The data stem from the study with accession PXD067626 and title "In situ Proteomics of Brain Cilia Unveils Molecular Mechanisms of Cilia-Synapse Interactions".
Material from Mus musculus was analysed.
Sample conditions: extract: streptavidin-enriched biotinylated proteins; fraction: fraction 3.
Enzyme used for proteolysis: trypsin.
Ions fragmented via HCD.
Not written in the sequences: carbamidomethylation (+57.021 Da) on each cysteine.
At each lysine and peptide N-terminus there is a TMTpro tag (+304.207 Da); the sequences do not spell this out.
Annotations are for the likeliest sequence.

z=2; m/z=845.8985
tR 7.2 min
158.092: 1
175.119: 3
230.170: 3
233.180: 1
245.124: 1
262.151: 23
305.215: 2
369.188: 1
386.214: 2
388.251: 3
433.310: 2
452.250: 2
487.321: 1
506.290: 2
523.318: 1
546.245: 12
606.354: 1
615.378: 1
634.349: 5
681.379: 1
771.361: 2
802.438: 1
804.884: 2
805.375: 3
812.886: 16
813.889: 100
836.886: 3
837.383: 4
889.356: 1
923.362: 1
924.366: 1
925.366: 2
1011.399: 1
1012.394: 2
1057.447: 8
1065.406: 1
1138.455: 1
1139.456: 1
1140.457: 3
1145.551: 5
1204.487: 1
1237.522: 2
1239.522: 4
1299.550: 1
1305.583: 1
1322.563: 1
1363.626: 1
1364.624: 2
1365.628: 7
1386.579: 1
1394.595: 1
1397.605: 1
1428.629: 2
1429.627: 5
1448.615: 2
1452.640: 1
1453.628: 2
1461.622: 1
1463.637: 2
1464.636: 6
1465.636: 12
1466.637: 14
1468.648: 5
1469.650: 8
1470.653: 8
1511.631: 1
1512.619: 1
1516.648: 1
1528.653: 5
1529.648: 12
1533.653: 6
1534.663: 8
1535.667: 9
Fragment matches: 175.12 [y1] | 386.21 [y4] | 546.25 [y5] | 889.36 [y10] | 1057.45 [y12] | 1299.55 [y14] | 506.29 [b2] | 634.35 [b3] | 802.44 [b5] | 1145.55 [b10] | 1305.58 [b11] | 158.09 [y1-NH3] | 369.19 [y4-NH3] | 606.35 [a3] | 836.89 [p-H2O^2+] | 837.38 [p-NH3^2+] | 305.22 [cleaved tag]
Peptide: SNQPAGGGGDCPGGR (good)
PTMs: only the fixed ones; Chemical formula: C60[13C]7H108N22[15N]2O25S; Error: +0.6 ppm; Explained intensity: 15%; Cleavages seen: 7 of 14; From protein: Tomoregulin-1 (Tmeff1, Q6PFE7); Protein positions: 37-51; Taxon: Mus musculus; Peptide ends: one end was not made by the enzyme